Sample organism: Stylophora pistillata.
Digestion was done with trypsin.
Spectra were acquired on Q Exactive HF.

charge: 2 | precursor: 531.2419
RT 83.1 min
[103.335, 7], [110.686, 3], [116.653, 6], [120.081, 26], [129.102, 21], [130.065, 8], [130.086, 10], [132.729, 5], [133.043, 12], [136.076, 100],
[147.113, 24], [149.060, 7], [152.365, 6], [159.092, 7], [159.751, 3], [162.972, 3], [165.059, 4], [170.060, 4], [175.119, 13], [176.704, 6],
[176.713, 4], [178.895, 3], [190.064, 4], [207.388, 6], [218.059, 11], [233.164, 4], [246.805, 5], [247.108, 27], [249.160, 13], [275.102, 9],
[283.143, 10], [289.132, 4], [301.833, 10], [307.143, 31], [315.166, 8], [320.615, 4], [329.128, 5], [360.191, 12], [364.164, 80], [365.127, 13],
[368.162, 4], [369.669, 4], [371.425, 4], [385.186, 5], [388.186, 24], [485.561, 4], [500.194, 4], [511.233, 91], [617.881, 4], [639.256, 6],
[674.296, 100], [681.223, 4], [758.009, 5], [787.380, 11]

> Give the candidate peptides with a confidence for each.
[Gln->pyro-Glu]-QYIYFGC[Carbamidomethyl]K [very strong]

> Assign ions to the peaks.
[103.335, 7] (?), [110.686, 3] (?), [116.653, 6] (?), [120.081, 26] (imm F), [129.102, 21] (y1-H2O), [130.065, 8] (?), [130.086, 10] (y1-NH3), [132.729, 5] (?), [133.043, 12] (imm C(cam)), [136.076, 100] (imm Y),
[147.113, 24] (y1), [149.060, 7] (?), [152.365, 6] (?), [159.092, 7] (?), [159.751, 3] (?), [162.972, 3] (?), [165.059, 4] (?), [170.060, 4] (?), [175.119, 13] (?), [176.704, 6] (?),
[176.713, 4] (?), [178.895, 3] (?), [190.064, 4] (int GC[Carbamidomethyl]-CO), [207.388, 6] (?), [218.059, 11] (int GC[Carbamidomethyl]), [233.164, 4] (?), [246.805, 5] (?), [247.108, 27] (a2), [249.160, 13] (?), [275.102, 9] (b2),
[283.143, 10] (?), [289.132, 4] (y2-H2O), [301.833, 10] (?), [307.143, 31] (y2), [315.166, 8] (?), [320.615, 4] (?), [329.128, 5] (?), [360.191, 12] (a3), [364.164, 80] (y3), [365.127, 13] (int FGC[Carbamidomethyl]),
[368.162, 4] (int YFG), [369.669, 4] (?), [371.425, 4] (?), [385.186, 5] (?), [388.186, 24] (b3), [485.561, 4] (?), [500.194, 4] (?), [511.233, 91] (y4), [617.881, 4] (?), [639.256, 6] (?),
[674.296, 100] (y5), [681.223, 4] (?), [758.009, 5] (?), [787.380, 11] (y6)